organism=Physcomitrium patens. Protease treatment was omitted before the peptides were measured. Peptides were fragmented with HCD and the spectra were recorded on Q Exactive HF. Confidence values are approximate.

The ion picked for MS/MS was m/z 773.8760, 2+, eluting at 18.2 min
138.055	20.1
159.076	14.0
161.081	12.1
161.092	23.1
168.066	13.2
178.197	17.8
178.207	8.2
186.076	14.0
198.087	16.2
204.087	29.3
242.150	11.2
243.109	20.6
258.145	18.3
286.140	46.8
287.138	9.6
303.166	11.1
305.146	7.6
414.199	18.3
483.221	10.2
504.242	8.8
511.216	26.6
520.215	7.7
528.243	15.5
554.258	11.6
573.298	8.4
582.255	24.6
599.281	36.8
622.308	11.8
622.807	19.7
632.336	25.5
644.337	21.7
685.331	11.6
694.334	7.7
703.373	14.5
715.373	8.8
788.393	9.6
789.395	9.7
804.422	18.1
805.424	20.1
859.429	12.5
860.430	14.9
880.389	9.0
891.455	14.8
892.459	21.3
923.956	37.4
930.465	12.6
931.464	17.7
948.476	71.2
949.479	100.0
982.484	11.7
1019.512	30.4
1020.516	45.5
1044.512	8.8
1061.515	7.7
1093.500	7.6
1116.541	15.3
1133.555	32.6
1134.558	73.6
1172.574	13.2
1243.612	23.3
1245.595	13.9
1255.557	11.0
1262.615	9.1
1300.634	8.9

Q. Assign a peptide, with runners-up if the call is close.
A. DGLQNAGSTAKQAGSAA
Match confidence: almost certain

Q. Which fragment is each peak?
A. y2 (161.092), y4 (305.146), y6 (504.242), y7 (632.336), y8 (703.373), y9 (804.422), y10 (891.455), y11 (948.476), y12 (1019.512), y13 (1133.555), b3 (286.140), b4 (414.199), b5 (528.243), b6 (599.281), y4-H2O (287.138), y11-H2O (930.465), y14-H2O (1243.612), y14-H2O^2 (622.308), b5-NH3 (511.216), b6-NH3 (582.255), a3 (258.145), internal SA (159.076), internal LQ (242.150), internal QN (243.109)

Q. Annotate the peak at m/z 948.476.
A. The signal at m/z 948.476 is annotated y11: the last 11 residues (GSTAKQAGSAA), charge 1+.

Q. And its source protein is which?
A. Uncharacterized protein (LOC112272658, A0A2K1IX92), residues 129 to 145.